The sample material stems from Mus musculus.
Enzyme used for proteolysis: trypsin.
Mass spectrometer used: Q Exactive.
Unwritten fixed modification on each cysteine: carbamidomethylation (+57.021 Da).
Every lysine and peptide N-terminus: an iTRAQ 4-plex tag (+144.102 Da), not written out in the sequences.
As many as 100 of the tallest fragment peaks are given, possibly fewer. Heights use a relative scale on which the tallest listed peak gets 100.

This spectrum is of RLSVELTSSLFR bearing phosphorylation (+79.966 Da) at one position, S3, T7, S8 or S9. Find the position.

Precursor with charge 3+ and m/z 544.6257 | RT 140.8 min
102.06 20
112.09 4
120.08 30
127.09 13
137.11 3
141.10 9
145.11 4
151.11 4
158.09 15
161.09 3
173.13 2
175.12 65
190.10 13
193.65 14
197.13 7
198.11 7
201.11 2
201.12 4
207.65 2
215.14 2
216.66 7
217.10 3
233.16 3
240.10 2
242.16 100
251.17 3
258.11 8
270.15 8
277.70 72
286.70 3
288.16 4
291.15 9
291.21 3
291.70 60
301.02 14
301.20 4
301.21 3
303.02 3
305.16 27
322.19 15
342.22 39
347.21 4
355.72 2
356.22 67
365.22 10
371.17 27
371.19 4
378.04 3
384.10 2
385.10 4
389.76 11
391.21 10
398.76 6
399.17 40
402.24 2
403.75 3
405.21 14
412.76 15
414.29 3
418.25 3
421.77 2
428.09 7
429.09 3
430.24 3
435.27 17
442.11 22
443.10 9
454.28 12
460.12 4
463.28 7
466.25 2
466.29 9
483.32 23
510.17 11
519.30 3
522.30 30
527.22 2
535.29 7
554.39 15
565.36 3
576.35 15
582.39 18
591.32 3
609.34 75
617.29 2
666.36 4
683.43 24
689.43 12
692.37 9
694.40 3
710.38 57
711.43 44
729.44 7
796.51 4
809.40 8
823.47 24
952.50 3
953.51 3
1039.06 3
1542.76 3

With the modification at S3, the peptide reads RLS(ph)VELTSSLFR. Ion evidence (b5++ at 405.21, y6+ at 710.38 and y7+ at 823.47) fits S3, not T7. The modification must be on S3, not on S8, to fit y5+ at 609.34, y6+ at 710.38 and y7+ at 823.47. S3 fits y4+ at 522.30, y5+ at 609.34 and y6+ at 710.38; the alternative, S9, fails to.

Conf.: secure
Ions assigned:
- 102.06: immonium E
- 112.09: immonium R-NH3
- 120.08: immonium F
- 151.11: b1++
- 158.09: y1-NH3+
- 173.13: SL-CO internal
- 175.12: y1+
- 197.13: LT-H2O internal
- 201.12: SL internal
- 207.65: b2++
- 215.14: LT internal
- 242.16: b3-H3PO4++
- 270.15: SSL-H2O internal
- 288.16: SSL internal
- 291.15: b3++
- 291.70: b4-H3PO4++
- 301.21: b1+
- 305.16: y2-NH3+
- 322.19: y2+
- 356.22: b5-H3PO4++
- 405.21: b5++
- 412.76: b6-H3PO4++
- 414.29: b2+
- 418.25: y3-NH3+
- 435.27: y3+
- 463.28: b7-H3PO4++
- 483.32: b3-H3PO4+
- 522.30: y4+
- 582.39: b4-H3PO4+
- 591.32: y5-H2O+
- 609.34: y5+
- 692.37: y6-H2O+
- 710.38: y6+
- 711.43: b5-H3PO4+
- 809.40: b5+
- 823.47: y7+
- 952.50: y8+
- 953.51: y8+ iso1